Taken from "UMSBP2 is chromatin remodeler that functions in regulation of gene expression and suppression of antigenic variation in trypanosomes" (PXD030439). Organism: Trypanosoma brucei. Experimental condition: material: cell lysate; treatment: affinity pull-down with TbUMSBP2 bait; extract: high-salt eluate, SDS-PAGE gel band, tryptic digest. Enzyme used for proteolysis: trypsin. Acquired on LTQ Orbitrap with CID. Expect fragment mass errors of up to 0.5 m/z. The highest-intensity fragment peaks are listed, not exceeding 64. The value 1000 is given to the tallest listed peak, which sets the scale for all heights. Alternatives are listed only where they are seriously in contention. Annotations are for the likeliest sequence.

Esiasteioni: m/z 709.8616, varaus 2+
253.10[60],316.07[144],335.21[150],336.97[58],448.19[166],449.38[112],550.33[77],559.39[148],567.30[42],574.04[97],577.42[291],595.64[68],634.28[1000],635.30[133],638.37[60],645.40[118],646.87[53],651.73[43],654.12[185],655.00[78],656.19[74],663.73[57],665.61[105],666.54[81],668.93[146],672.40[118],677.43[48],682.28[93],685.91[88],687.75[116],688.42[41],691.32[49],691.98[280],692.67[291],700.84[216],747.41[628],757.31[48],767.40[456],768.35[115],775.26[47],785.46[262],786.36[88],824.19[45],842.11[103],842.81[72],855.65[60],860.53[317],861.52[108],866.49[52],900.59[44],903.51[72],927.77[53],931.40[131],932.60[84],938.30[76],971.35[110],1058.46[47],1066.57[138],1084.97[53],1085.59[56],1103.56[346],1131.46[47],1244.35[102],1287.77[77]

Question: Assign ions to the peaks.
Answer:
mz,ion
316.07,b2
335.21,y2
448.19,y3
559.39,b5 or y4-H2O
577.42,y4
634.28,y5
635.30,y5 isotope
672.40,b6
700.84,parent-H2O++
747.41,y6
767.40,b7-H2O
768.35,b7-H2O isotope
785.46,b7
786.36,b7 isotope
860.53,y7
861.52,y7 isotope
931.40,y8
971.35,b9
1066.57,b10-H2O
1085.59,y10-H2O
1103.56,y10

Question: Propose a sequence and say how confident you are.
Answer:
* WETAALLGELC[Carbamidomethyl]R	98%

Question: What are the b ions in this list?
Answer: b2, b6, b7 and b9.

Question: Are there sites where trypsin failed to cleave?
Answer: Zero.

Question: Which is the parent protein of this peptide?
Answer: MYND-type domain-containing protein (Tb07.21H15.320, Q57XS7), residues 109 to 120.

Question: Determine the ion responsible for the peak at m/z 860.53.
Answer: The ion y7 accounts for m/z 860.53: the last 7 residues (LLGELCR), charge 1+.